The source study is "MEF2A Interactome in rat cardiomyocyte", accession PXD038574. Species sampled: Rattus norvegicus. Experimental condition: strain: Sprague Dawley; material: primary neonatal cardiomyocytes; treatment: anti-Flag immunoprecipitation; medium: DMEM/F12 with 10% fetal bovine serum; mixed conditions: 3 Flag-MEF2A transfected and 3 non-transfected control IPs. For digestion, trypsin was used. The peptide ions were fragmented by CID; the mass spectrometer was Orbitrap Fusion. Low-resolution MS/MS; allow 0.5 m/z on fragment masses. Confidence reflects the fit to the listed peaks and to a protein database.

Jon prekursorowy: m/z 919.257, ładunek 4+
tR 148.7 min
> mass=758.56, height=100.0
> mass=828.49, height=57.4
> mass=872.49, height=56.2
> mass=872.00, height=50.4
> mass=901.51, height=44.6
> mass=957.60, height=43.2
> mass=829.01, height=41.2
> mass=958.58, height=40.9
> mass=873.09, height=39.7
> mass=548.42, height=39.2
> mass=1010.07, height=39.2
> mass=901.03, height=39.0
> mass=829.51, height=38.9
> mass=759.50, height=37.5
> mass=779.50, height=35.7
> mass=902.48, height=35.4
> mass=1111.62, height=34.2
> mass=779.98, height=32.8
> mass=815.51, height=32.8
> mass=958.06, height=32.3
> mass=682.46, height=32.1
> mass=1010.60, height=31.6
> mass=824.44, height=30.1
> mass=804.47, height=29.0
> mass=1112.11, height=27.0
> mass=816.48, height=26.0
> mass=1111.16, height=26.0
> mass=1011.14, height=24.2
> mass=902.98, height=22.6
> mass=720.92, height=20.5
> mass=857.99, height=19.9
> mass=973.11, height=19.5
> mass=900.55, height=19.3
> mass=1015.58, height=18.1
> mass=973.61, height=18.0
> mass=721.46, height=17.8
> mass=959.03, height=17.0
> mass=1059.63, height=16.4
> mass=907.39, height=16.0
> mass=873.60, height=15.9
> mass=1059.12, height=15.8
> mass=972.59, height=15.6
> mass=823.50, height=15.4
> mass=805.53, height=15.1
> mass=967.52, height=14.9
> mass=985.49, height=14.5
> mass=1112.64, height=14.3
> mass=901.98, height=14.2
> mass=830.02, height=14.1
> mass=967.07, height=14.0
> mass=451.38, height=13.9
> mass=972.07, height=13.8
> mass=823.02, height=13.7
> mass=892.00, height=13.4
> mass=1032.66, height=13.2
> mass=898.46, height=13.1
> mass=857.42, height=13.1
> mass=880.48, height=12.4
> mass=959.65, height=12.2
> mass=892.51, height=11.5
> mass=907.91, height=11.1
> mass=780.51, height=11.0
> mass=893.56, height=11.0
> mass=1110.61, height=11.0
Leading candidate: [+304.2054]-YTLPPGVDPTLVSSSLSPEGTLTVEAPLPK[+304.2054], probability 90%
Elemental formula: C153[13C]14H273N37[15N]2O52; Share of listed intensity explained: 35%; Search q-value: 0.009; Source protein: Heat shock protein beta-1 (Hspb1, P42930); Position in protein: 146-175; Organism: Rattus norvegicus; Order taken from the database: Y1-L3, P5-V7, D8-S13, S15-L16, P18-V24, E25-A26, P27-L28
Assignments:
y(1)	451.38
y(2)	548.42
b(3)	682.46
y(4)	758.56
y(4) iso1	759.50
b(4)	779.50
y(13)++	828.49
y(14)++	872.00
b(15)-H2O++	901.03
b(16)-H2O++	957.60
y(6)	958.58
y(16)++	972.07
b(17)++	1010.07
y(17)++	1015.58
b(7)	1032.66